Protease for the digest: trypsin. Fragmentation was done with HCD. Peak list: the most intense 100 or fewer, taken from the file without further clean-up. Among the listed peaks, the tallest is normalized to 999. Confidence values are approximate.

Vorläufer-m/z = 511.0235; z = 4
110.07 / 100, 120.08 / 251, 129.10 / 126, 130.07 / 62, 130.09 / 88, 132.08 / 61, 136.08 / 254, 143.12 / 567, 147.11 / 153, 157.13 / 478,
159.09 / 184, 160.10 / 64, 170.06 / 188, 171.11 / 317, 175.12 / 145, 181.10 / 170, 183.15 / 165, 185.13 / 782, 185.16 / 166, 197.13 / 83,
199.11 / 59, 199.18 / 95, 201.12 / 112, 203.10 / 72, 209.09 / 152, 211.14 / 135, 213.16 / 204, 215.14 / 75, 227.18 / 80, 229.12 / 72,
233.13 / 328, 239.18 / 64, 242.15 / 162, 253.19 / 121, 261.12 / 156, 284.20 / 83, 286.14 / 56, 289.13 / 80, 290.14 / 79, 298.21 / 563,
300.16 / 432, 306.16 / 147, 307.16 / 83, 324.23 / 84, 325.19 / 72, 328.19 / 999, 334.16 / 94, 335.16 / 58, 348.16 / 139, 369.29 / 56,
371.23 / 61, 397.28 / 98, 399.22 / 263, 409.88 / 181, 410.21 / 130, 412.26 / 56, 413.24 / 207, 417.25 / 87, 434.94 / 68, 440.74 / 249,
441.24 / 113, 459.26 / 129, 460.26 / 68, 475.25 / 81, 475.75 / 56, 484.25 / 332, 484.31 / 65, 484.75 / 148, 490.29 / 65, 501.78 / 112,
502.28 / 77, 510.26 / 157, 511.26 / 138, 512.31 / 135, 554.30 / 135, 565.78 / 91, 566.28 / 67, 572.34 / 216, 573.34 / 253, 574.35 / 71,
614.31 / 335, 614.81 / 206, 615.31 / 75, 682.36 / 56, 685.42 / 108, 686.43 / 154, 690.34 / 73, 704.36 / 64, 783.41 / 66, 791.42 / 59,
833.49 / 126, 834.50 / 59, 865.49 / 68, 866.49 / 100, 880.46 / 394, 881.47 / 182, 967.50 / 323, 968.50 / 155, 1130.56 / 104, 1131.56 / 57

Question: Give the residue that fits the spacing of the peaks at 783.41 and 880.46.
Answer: The difference is 97.05, which corresponds to proline (P), residue mass 97.05.

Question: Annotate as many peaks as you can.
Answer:
y1 +R: 175.12
y3 +LE: 417.25
y4 +H: 554.30
y5 +Q: 682.36
y6 +T: 783.41
y7 +P: 880.46
y7^2: 440.74
y8 +S: 967.50
y8^2: 484.25
y9 +Y: 1130.56
y9^2: 565.78
y10^2 +P: 614.31
y10^3: 409.88
b2 +GL: 171.11
b3 +L: 284.20
b5 +GA: 412.26
y8-H2O^2: 475.25
a2: 143.12
int. LGA: 242.15
int. STP: 286.14
int. TST: 290.14
int. PYS: 348.16
Imm-H: 110.07
Imm-Y: 136.08
y10^3 iso1: 410.21
y7^2 iso1: 441.24
y8-H2O^2 iso1: 475.75
y8^2 iso1: 484.75
y9^2 iso1: 566.28
y10^2 iso1: 614.81
y10^2 iso2: 615.31
y7 iso1: 881.47
y8 iso1: 968.50
y9 iso1: 1131.56

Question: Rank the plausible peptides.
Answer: GLLGALTSTPYSPTQHLER (99%)

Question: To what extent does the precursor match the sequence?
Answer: m/z (calc) = 511.0233; error = +0.4 ppm.